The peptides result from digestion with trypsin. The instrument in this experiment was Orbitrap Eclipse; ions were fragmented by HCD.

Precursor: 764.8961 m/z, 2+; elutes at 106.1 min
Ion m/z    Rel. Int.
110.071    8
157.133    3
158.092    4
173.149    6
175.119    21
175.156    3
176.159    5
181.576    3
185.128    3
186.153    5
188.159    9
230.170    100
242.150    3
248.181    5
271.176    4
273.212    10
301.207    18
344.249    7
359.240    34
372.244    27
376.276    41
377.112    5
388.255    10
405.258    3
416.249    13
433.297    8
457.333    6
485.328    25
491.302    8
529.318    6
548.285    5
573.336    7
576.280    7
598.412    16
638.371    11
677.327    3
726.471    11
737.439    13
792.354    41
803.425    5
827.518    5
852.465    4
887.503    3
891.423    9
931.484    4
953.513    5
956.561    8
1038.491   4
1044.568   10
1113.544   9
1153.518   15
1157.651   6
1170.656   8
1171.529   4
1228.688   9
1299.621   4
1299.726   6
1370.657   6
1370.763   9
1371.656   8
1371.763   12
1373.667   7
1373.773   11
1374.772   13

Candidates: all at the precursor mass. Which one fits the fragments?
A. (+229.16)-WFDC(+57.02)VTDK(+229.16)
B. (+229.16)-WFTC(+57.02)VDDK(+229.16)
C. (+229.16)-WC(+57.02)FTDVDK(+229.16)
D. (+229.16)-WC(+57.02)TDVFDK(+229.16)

D, peptide (+229.16)-WC(+57.02)TDVFDK(+229.16).

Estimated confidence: very strong
What each peak is:
230.170 whole tag
376.276 y1
377.112 int C(+57.02)TD
388.255 a1
416.249 b1
491.302 y2
548.285 a2
576.280 b2
638.371 y3
677.327 b3
737.439 y4
792.354 b4
852.465 y5
891.423 b5
953.513 y6
1038.491 b6
1113.544 y7
1153.518 b7
Looks chimeric with: (+229.16)-AAILQTEVDALR, 2+, precursor 764.95. Ions: y1 175.119, y3 359.240, b2 372.244, b3 485.328, y5 573.336, b4 598.412, b5 726.471, y7 803.425, b6 827.518, y8 931.484, b7 956.561, y9 1044.568, y10 1157.651, b9 1170.656, y11 1228.688